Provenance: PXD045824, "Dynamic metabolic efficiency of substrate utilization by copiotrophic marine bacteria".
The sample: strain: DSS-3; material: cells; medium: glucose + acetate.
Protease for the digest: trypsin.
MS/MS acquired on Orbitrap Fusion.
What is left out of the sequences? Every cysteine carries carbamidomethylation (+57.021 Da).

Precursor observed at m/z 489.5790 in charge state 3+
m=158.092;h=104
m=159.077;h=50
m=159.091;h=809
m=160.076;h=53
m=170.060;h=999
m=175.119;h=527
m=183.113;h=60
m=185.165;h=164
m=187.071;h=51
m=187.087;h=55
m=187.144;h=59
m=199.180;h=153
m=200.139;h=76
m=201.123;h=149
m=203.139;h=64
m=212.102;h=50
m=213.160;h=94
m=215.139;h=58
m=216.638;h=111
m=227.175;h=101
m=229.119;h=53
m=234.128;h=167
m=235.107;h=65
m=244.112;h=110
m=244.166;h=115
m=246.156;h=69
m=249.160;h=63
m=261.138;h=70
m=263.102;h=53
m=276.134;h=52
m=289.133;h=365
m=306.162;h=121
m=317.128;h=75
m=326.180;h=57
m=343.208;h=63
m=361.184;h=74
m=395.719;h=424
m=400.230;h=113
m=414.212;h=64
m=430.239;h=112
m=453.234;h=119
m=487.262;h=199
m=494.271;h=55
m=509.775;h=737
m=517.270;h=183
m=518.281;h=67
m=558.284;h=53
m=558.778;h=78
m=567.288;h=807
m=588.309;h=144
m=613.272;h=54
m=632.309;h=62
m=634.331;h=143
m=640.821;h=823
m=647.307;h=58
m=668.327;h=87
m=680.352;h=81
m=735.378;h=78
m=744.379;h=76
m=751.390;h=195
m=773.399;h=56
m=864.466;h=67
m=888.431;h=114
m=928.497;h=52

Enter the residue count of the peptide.
Residues: 12.

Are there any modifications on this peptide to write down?
No, there is none to report.

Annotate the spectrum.
y(1) +R: 175.12
y(2) +A: 246.16
y(3) +P: 343.21
y(4) +G: 400.23
y(5) +S: 487.26
y(6) +F: 634.33
y(7)^2+ +R: 395.72
y(8)^2+ +D: 453.23
y(9)^2+ +L: 509.78
y(10)^2+ +D: 567.29
y(11)^2+ +F: 640.82
y(1)-NH3: 158.09
y(3)-NH3: 326.18
y(7)-NH3: 773.40
y(8)-NH3: 888.43
y(10)-H2O^2+: 558.28
y(10)-NH3^2+: 558.78
y(11)-NH3^2+: 632.31
a(2): 306.16
DL-CO internal: 201.12
DL internal: 229.12
FS internal: 235.11
FD internal: 263.10
immonium W: 159.09

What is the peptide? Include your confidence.
WFDLDRFSGPAR, probability 0.99
Further peaks fit a co-eluting peptide: ILAWAFTR/2 at m/z 489.28, with b(2) 227.18, y(4) 494.27, y(5) 680.35, y(6) 751.39, y(7) 864.47